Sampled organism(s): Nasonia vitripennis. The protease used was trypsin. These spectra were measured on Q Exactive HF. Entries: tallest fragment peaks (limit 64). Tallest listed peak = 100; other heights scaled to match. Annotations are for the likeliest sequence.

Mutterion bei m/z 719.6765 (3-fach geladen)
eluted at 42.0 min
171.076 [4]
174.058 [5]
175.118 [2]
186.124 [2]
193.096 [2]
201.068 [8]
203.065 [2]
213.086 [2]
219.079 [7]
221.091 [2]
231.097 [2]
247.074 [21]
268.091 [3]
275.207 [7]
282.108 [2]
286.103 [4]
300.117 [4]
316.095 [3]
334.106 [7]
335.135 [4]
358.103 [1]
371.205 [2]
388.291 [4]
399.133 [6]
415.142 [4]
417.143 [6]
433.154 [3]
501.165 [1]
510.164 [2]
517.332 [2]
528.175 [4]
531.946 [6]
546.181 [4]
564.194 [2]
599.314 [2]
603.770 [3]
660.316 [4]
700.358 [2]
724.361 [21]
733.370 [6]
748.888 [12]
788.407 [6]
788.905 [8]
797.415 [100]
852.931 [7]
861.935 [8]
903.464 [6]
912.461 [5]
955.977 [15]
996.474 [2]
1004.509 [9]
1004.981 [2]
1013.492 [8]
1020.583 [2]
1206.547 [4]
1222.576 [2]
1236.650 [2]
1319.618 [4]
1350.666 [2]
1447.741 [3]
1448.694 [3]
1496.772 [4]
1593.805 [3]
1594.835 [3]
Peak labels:
275.207  y2 +KK
388.291  y3 +I
517.332  y4 +E
1020.583  y8
1236.650  y10 +SE
700.358  y11^2 +Y
1496.772  y12 +P
748.888  y12^2
1593.805  y13 +P
797.415  y13^2
861.935  y14^2 +E
912.461  y15^2 +T
955.977  y16^2 +S
1013.492  y17^2 +D
247.074  b2 +MD
334.106  b3 +S
564.194  b5 +TE
788.407  y13-18^2
788.905  y13-17^2
852.931  y14-18^2
903.464  y15-18^2
1004.981  y17-17^2
316.095  b3-18
417.143  b4-18
546.181  b5-18
219.079  a2
203.065  DS internal
213.086  TE-18 internal
231.097  TE internal
433.154  DSTE internal
Peptide: MDSTEPPYSEARFEEIKK (very strong, 99%)
Molecular formula: C94H145N23O33S
Calculated mass: 2156.0096 Da
Precursor error: -0.9 ppm
Intensity explained: 66%
Backbone bonds with an ion: 12 of 17
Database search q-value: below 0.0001
Observed mass: 2156.008 Da
Residues whose order the peaks leave open: S9-E10, A11-E14